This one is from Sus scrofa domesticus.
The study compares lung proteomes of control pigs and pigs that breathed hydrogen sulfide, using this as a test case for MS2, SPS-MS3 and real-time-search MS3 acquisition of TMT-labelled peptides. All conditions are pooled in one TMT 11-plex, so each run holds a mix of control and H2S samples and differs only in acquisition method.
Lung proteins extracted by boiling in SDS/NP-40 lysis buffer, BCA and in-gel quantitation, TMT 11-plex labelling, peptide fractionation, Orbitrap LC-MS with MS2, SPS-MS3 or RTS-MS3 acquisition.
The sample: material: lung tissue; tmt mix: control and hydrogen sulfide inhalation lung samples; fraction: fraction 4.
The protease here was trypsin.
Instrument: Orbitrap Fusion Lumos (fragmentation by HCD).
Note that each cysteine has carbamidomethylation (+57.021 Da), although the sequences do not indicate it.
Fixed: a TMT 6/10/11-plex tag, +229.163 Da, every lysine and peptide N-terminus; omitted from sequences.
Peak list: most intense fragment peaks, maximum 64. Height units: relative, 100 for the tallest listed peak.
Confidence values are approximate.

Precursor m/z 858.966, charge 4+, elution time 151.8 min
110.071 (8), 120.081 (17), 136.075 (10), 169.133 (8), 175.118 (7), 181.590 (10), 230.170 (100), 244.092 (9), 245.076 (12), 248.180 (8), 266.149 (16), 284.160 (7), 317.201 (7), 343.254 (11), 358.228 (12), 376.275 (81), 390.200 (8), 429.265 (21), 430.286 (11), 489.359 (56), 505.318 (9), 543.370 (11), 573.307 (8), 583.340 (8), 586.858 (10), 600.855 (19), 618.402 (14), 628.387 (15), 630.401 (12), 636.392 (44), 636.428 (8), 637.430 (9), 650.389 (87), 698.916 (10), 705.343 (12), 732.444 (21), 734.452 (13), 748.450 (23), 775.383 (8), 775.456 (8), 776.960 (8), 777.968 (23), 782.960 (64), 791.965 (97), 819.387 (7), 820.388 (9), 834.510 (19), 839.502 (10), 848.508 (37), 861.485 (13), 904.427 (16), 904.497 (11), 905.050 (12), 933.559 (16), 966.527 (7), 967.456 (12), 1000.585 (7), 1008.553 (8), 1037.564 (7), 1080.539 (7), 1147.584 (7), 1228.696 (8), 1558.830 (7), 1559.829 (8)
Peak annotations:
* 120.081 = imm. F
* 230.170 = tag ion
* 244.092 = int EN
* 245.076 = int ED
* 266.149 = int PVS-H2O
* 284.160 = int PVS
* 358.228 = b_2
* 376.275 = y_1
* 429.265 = b_3
* 489.359 = y_2
* 583.340 = b_5
* 600.855 = b_11 2+
* 618.402 = y_3
* 650.389 = b_12 2+
* 698.916 = b_13 2+
* 732.444 = y_4
* 748.450 = b_14 2+
* 782.960 = b_15-H2O 2+
* 791.965 = b_15 2+
* 839.502 = b_16-H2O 2+
* 848.508 = b_16 2+
* 861.485 = y_5
* 905.050 = b_17 2+
* 1008.553 = y_6
Best match: GAAPGPPRPGLVPVSIIGAEDEDFENELK
Confidence in the match: 99%
PTMs: only the fixed ones | Monoisotopic mass: 3431.8342 Da | Share of listed intensity explained: 63% | Observed mass: 3431.835 Da | Residues the ladder does not order: G1-A2, P4-G5, P6-L11, G18-D23